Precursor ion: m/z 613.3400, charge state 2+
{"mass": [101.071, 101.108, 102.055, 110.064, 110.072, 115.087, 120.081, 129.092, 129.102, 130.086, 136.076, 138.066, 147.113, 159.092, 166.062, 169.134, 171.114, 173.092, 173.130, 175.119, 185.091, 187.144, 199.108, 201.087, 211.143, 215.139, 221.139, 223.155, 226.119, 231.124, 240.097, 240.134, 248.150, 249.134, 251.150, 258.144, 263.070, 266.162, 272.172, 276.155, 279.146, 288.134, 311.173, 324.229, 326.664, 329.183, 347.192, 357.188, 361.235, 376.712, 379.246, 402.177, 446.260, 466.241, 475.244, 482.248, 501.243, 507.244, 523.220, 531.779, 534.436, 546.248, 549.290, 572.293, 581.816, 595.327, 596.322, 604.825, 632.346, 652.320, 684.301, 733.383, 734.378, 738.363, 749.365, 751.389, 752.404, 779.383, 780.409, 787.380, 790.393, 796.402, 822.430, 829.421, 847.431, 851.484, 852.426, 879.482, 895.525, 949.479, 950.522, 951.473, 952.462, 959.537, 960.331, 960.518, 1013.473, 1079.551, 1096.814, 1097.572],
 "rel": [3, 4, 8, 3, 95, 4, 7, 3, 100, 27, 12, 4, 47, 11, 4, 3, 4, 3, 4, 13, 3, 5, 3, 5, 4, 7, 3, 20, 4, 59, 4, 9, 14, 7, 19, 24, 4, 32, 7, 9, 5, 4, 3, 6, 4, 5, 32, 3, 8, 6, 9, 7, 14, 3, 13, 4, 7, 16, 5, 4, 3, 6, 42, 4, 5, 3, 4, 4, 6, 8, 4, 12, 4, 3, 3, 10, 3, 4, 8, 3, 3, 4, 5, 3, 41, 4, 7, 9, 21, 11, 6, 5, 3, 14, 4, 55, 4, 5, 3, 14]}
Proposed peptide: KHINTWVAEK (99%)
Calculated monoisotopic mass: 1224.6615 Da
Precursor mass error: +3.2 ppm
Explained intensity: 65%
Bond coverage: 9 of 9
Protein's organism: Homo sapiens
Measured neutral mass: 1224.665 Da
Peaks accounted for:
a1: 101.11
E immonium: 102.06
H immonium: 110.07
y1-H2O: 129.10
y1-NH3: 130.09
y1: 147.11
W immonium: 159.09
internal VA: 171.11
internal AE-CO: 173.09
internal AE: 201.09
internal HI-CO: 223.16
b2-H2O: 248.15
b2-NH3: 249.13
internal HI: 251.15
y2-H2O: 258.14
b2: 266.16
y2: 276.16
internal TW: 288.13
y3-H2O: 329.18
y3: 347.19
b3-H2O: 361.24
b3: 379.25
internal NTW: 402.18
y4: 446.26
internal HINT: 466.24
internal NTWV: 501.24
b9-NH3++: 531.78
y9++: 549.29
precursor-NH3++: 604.83
y5: 632.35
y6: 733.38
b6: 780.41
y7-H2O: 829.42
y7: 847.43
a7: 851.48
b7: 879.48
b8: 950.52
y8: 960.52
b9: 1079.55
y9: 1097.57

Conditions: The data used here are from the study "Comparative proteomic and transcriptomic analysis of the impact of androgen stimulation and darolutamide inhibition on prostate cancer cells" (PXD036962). Sample organism: Homo sapiens. Conditions of this sample: strain: VCaP; material: prostate cancer cell line. Digestion protease: trypsin. Fragmentation by HCD; spectra measured on Q Exactive Plus.